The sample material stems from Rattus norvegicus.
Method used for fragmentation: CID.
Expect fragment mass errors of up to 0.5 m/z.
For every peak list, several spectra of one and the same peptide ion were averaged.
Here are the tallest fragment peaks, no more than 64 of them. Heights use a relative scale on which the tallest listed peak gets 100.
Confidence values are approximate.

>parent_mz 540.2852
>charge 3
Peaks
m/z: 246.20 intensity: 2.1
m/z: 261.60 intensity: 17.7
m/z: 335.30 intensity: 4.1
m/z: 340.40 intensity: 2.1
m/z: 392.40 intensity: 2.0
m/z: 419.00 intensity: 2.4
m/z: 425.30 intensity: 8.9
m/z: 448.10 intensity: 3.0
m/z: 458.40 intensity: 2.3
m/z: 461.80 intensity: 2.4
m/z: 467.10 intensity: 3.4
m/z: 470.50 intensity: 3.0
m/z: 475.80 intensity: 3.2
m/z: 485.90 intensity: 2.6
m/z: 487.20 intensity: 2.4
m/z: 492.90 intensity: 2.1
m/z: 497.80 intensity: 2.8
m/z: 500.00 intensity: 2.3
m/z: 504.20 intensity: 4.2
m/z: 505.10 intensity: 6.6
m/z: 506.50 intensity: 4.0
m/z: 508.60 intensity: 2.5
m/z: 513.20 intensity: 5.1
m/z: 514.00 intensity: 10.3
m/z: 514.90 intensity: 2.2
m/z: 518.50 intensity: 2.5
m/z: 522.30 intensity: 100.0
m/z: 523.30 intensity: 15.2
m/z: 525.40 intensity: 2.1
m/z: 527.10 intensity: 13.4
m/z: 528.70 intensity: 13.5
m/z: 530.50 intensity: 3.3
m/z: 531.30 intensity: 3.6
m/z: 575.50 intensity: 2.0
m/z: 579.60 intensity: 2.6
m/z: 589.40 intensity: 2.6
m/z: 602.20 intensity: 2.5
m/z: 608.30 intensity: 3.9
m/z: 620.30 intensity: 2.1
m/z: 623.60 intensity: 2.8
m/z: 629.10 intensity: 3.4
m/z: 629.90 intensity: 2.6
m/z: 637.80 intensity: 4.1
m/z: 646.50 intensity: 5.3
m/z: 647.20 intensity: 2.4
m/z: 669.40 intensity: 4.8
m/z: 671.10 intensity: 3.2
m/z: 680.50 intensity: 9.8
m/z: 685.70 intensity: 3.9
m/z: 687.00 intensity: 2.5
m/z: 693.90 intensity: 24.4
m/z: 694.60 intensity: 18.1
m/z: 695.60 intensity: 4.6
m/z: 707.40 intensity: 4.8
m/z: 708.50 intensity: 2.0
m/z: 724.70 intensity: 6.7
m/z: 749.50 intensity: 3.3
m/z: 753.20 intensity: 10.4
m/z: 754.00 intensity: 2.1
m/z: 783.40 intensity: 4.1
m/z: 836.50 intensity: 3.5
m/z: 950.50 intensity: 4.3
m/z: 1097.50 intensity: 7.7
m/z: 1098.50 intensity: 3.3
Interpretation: LMHLIVENFPSYR (prob. 99%)
Modifications: none | Calculated mass: 1617.8337 Da | Cleavages seen: 7 of 12
Interpreted peaks: 261.60 y4 2+ | 425.30 y3 | 475.80 b8 2+ | 522.30 y4 | 523.30 y4 iso1 | 608.30 b5 | 669.40 y5 | 707.40 b6 | 708.50 b6 iso1 | 753.20 y12 2+ | 783.40 y6 | 836.50 b7 | 950.50 b8